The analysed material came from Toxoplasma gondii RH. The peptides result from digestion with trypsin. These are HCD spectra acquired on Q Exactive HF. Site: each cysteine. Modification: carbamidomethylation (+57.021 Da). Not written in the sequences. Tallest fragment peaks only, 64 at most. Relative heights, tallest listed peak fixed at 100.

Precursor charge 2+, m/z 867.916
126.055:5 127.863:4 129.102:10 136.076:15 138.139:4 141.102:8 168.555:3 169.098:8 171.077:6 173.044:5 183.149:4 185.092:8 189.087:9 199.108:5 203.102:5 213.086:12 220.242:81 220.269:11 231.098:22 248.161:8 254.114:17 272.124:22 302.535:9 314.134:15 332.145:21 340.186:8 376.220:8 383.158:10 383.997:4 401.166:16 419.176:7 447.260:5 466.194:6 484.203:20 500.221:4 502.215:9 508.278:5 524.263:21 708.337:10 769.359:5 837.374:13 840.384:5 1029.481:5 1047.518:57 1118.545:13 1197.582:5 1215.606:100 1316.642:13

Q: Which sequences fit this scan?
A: STTETPAPIECTAGATK
Chance of being right: 0.99

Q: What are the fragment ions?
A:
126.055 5 none
127.863 4 none
129.102 10 y(1)-H2O
136.076 15 none
138.139 4 none
141.102 8 internal PA-CO
168.555 3 none
169.098 8 internal PA
171.077 6 b(2)-H2O
173.044 5 none
183.149 4 none
185.092 8 internal TT-H2O
189.087 9 b(2)
199.108 5 internal TP
203.102 5 internal TT
213.086 12 internal TE-H2O
220.242 81 none
220.269 11 none
231.098 22 internal TE
248.161 8 y(2)
254.114 17 none
272.124 22 b(3)-H2O
302.535 9 none
314.134 15 internal TTE-H2O
332.145 21 internal TTE
340.186 8 internal PIE
376.220 8 y(4)
383.158 10 none
383.997 4 none
401.166 16 b(4)-H2O
419.176 7 b(4)
447.260 5 y(5)
466.194 6 none
484.203 20 none
500.221 4 internal PIEC
502.215 9 b(5)-H2O
508.278 5 internal PAPIE
524.263 21 y(10)(2+)
708.337 10 y(7)
769.359 5 none
837.374 13 y(8)
840.384 5 none
1029.481 5 none
1047.518 57 y(10)
1118.545 13 y(11)
1197.582 5 y(12)-H2O
1215.606 100 y(12)
1316.642 13 y(13)

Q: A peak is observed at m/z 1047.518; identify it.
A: m/z 1047.518 is assigned as y(10), that is, the last 10 residues (PIECTAGATK), charge 1+.

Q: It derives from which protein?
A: SRS34A (BN1205_018330, A0A0F7V1Z5), residues 27 to 43.